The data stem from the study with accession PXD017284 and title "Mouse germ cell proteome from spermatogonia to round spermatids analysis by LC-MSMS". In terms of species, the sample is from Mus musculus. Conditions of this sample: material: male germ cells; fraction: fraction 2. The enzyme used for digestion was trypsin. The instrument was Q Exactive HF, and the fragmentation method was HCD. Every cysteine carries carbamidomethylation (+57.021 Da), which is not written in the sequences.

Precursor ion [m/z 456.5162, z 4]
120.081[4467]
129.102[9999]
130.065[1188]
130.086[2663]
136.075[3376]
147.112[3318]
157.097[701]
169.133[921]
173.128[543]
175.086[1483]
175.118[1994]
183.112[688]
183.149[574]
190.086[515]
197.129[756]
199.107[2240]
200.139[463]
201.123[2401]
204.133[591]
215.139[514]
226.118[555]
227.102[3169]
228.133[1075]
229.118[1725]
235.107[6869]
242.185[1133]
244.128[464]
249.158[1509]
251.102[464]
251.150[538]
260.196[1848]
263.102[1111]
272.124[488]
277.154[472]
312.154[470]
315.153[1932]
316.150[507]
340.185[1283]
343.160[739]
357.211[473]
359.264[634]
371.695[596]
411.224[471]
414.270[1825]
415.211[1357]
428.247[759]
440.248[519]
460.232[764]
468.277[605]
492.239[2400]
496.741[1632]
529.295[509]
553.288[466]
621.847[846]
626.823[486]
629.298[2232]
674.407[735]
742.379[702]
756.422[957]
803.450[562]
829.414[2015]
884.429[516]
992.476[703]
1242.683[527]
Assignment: LPELKPVDKESEVVLK (prob. 0.90)
Share of listed intensity explained: 28%
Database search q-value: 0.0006
Protein's organism: Mus musculus
Ion assignments: 129.102 [y(1)-H2O], 147.112 [y(1)], 130.086 [y(1)-NH3], 260.196 [y(2)], 340.185 [b(3)], 242.185 [y(2)-H2O], 621.847 [y(11)++], 428.247 [y(15)++++], 674.407 [y(6)], 359.264 [y(3)], 183.149 [a(2)], 803.450 [y(7)], 1242.683 [y(11)]